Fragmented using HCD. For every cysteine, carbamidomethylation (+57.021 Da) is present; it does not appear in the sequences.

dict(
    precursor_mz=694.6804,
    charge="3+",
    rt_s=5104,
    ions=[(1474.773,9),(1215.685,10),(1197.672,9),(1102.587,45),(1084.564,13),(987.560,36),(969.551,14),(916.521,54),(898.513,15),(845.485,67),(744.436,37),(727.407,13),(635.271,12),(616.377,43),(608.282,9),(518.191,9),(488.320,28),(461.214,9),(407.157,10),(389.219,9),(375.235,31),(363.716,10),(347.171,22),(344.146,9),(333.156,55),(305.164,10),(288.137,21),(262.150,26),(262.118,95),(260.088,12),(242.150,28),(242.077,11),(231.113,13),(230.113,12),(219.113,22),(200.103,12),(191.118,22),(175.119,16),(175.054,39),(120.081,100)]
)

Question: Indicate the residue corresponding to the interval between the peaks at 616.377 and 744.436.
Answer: Delta = 128.059; match: glutamine (Q) (residue mass 128.059).

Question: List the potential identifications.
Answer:
#1 (+43.01)-AFAQFGSDLDAATQQLLSR | 99%

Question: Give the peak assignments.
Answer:
imm F: 120.081
b(2): 262.118
y(7): 845.485
b(3): 333.156
y(8): 916.521
y(10): 1102.587
y(5): 616.377
y(6): 744.436
y(9): 987.560
y(3): 375.235
int QL: 242.150
y(4): 488.320
y(2): 262.150
int FA: 219.113
int FAQ: 347.171
int FA-CO: 191.118
y(1): 175.119
y(8)-H2O: 898.513
y(9)-H2O: 969.551
y(10)-H2O: 1084.564
y(6)-NH3: 727.407
int TQ: 230.113
int GSD: 260.088
int AQ: 200.103
int GSD-H2O: 242.077
y(6)-H2O(2+): 363.716
a(3): 305.164
int FGSD: 407.157
b(4): 461.214
b(5): 608.282
int DLD: 344.146

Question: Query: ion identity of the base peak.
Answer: The annotation at m/z 120.081 is imm F, which stands for the immonium ion of phenylalanine.